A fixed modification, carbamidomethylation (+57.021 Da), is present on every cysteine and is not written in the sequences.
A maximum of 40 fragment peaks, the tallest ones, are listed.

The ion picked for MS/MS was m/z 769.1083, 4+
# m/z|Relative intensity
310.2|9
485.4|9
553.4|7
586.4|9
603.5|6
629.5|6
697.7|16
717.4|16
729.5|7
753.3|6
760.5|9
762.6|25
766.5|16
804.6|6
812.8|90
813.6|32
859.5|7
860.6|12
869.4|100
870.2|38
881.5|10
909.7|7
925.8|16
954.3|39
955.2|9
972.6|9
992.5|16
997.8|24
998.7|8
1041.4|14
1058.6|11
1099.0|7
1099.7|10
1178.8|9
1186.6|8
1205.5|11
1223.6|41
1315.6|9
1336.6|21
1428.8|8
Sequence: KENITMCDSSGIITEERVEN[Deamidated]GGVNEYK
Est. probability: 95%
Mods: deamidation on N20 | Error: +0.8 ppm | Bonds covered: 15 of 26 | Observed mass: 3072.404 Da
Peak assignments: 310.2 y2; 553.4 y4; 766.5 y7; 881.5 y8; 762.6 y13++; 812.8 y14++; 869.4 y15++; 925.8 y16++; 954.3 y17++; 997.8 y18++; 1041.4 y19++; 1099.0 y20++; 485.4 b4; 586.4 b5; 717.4 b6; 992.5 b8; 1223.6 b11; 1336.6 b12; 753.3 y13-H2O++; 860.6 y15-H2O++; 859.5 b7-H2O; 1205.5 b11-H2O

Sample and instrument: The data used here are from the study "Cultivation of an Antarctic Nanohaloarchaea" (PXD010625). Recorded for this sample: run type: fraction series; organism: Candidatus Nanohaloarchaeum antarcticus with Halorubrum lacusprofundi (enrichment co-culture); material: cells (whole cell protein extract); extract: SDS-PAGE gel slice, in-gel trypsin digest; fraction: gel slice 95-175 kDa. Protease used: trypsin. For these measurements the instrument was Orbitrap Fusion Lumos. The fragment scans are low resolution (about ±0.5 m/z).